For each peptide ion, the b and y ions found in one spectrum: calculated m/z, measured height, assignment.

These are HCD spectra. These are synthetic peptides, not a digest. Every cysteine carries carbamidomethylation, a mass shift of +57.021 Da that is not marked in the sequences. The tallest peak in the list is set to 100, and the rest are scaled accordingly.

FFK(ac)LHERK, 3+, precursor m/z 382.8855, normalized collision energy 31
147.113 (17.0) [y1+];
285.161 (22.0) [y4++];
303.214 (23.0) [y2+];
341.703 (13.0) [y5++];
426.756 (72.0) [y6++];
432.257 (34.0) [y3+];
465.250 (4.0) [b3+];
500.290 (82.0) [y7++];
569.315 (81.0) [y4+];
682.399 (100.0) [y5+];
852.505 (15.0) [y6+]

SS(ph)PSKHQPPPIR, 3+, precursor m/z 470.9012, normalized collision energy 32
175.119 (8.0) [y1+];
241.658 (10.0) [y4++];
255.038 (5.0) [b2+];
290.184 (35.0) [y5++];
385.256 (18.0) [y3+];
422.743 (4.0) [y7++];
482.309 (44.0) [y4+];
486.791 (2.0) [y8++];
530.307 (4.0) [y9++];
578.833 (10.0) [y10++];
579.361 (100.0) [y5+];
707.420 (6.0) [y6+];
844.479 (3.0) [y7+]

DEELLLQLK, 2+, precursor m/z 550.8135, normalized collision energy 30
147.113 (12.0) [y1+];
245.077 (100.0) [b2+];
260.197 (24.0) [y2+];
307.715 (3.0) [y5++];
374.119 (71.0) [b3+];
388.255 (26.0) [y3+];
487.203 (24.0) [b4+];
501.340 (70.0) [y4+];
600.288 (7.0) [b5+];
614.424 (79.0) [y5+];
727.508 (60.0) [y6+];
856.550 (68.0) [y7+]

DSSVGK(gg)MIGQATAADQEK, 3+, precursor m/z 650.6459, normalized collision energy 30
147.113 (14.0) [y1+];
203.066 (23.0) [b2+];
276.155 (9.0) [y2+];
290.098 (22.0) [b3+];
381.685 (6.0) [y7++];
389.167 (5.0) [b4+];
404.214 (15.0) [y3+];
446.188 (3.0) [b5+];
519.241 (29.0) [y4+];
566.286 (3.0) [y11++];
590.278 (61.0) [y5+];
594.788 (4.0) [b11++];
661.315 (74.0) [y6+];
688.326 (14.0) [b6+];
752.875 (10.0) [y13++];
762.363 (100.0) [y7+];
781.386 (33.0) [y14++];
819.367 (16.0) [b7+];
830.920 (9.0) [y15++];
833.400 (78.0) [y8+];
932.451 (9.0) [b8+];
961.458 (10.0) [y9+];
989.472 (6.0) [b9+];
1018.480 (71.0) [y10+];
1131.564 (22.0) [y11+];
1262.604 (16.0) [y12+]

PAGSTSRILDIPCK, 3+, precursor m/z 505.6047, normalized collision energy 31
147.113 (21.0) [y1+];
169.097 (30.0) [b2+];
226.119 (10.0) [b3+];
259.144 (1.0) [y4++];
307.143 (23.0) [y2+];
313.151 (9.0) [b4+];
329.169 (4.0) [b7++];
385.711 (2.0) [b8++];
404.196 (100.0) [y3+];
499.767 (56.0) [b10++];
507.792 (1.0) [y8++];
517.280 (50.0) [y4+];
551.308 (3.0) [y9++];
556.309 (9.0) [b11++];
601.832 (5.0) [y10++];
604.835 (2.0) [b12++];
632.307 (5.0) [y5+];
645.348 (10.0) [y11++];
657.331 (1.0) [b7+];
673.858 (82.0) [y12++];
709.377 (100.0) [y13++];
745.391 (3.0) [y6+];
858.475 (2.0) [y7+];
998.527 (14.0) [b10+];
1014.576 (32.0) [y8+];
1111.611 (8.0) [b11+]

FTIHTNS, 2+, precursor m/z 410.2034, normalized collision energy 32
106.050 (46.0) [y1+];
249.123 (39.0) [b2+];
321.140 (10.0) [y3+];
458.199 (100.0) [y4+];
499.266 (18.0) [b4+];
571.283 (32.0) [y5+];
600.314 (11.0) [b5+];
672.331 (51.0) [y6+]

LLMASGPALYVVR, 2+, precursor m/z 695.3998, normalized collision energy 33
175.119 (12.0) [y1+];
227.175 (94.0) [b2+];
274.187 (5.0) [y2+];
358.216 (18.0) [b3+];
373.256 (7.0) [y3+];
409.250 (11.0) [y7++];
429.253 (5.0) [b4+];
437.761 (3.0) [y8++];
481.277 (2.0) [y9++];
536.319 (18.0) [y4+];
573.307 (5.0) [b6+];
582.316 (1.0) [y11++];
649.403 (9.0) [y5+];
720.440 (5.0) [y6+];
817.493 (61.0) [y7+];
874.515 (69.0) [y8+];
961.547 (100.0) [y9+];
1032.584 (79.0) [y10+];
1163.624 (70.0) [y11+];
1276.708 (3.0) [y12+]

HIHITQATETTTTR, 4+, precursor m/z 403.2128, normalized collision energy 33
175.119 (38.0) [y1+];
189.111 (2.0) [y3++];
194.608 (7.0) [b3++];
239.635 (3.0) [y4++];
251.150 (35.0) [b2+];
276.167 (38.0) [y2+];
290.158 (4.0) [y5++];
301.674 (21.0) [b5++];
365.703 (54.0) [b6++];
377.214 (100.0) [y3+];
388.209 (37.0) [b3+];
401.222 (40.0) [b7++];
451.746 (8.0) [b8++];
478.262 (63.0) [y4+];
501.293 (16.0) [b4+];
516.267 (2.0) [b9++];
579.310 (28.0) [y5+];
602.341 (12.0) [b5+];
617.315 (2.0) [b11++];
708.352 (6.0) [y6+];
730.399 (8.0) [b6+];
801.437 (9.0) [b7+];
902.484 (9.0) [b8+]